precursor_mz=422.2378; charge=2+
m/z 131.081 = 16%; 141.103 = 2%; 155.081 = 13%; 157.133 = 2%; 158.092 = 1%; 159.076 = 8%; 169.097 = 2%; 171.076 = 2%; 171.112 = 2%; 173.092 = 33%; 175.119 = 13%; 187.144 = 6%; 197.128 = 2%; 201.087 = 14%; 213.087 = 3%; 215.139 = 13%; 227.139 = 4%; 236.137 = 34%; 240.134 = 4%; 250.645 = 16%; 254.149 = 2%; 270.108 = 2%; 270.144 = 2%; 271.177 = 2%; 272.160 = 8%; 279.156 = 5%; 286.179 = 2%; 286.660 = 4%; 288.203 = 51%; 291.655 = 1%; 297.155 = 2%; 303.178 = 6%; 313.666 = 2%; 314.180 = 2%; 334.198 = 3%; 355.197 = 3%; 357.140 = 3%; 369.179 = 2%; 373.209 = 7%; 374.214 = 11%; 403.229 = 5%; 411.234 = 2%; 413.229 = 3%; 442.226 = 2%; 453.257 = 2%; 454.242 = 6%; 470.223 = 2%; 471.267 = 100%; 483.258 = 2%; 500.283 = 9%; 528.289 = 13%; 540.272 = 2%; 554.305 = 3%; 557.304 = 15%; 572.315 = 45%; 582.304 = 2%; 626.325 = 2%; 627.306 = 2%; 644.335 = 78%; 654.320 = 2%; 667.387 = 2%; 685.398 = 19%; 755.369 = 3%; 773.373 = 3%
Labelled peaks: y(1) +R at 175.119; y(3) +AG at 303.178; y(4) +A at 374.214; y(5) +P at 471.267; y(5)^2 at 236.137; y(6) +T at 572.315; y(6)^2 at 286.660; y(7) +I at 685.398; b(2) +SA at 159.076; b(3) +I at 272.160; b(4) +T at 373.209; y(1)-NH3 at 158.092; y(5)-NH3 at 454.242; y(6)-H2O at 554.305; y(7)-H2O at 667.387; y(7)-H2O^2 at 334.198; b(3)-H2O at 254.149; b(4)-H2O at 355.197; a(2) at 131.081; prec-H2O^2 at 413.229; int. PA-CO at 141.103; int. PA at 169.097; int. IT-CO at 187.144; int. IT-H2O at 197.128; int. IT at 215.139; int. PAA at 240.134; int. TPA at 270.144; int. PAAG at 297.155
Call: SAITPAAGR
Estimated confidence: high
Modified residues: none
Chemical formula: C35H62N12O12
Backbone bonds with an ion: 6 of 8
Residues whose order the peaks leave open: S1-A2, A7-G8

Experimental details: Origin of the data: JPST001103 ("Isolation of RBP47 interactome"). The material is from Arabidopsis thaliana. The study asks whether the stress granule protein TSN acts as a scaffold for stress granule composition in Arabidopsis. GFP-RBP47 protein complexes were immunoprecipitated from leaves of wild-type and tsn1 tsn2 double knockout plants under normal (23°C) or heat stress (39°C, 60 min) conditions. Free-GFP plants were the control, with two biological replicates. Experimental condition: material: leaf; extract: anti-GFP immunoprecipitate, on-bead tryptic digest. Proteolysis was carried out with trypsin. MS/MS acquired on LTQ Orbitrap.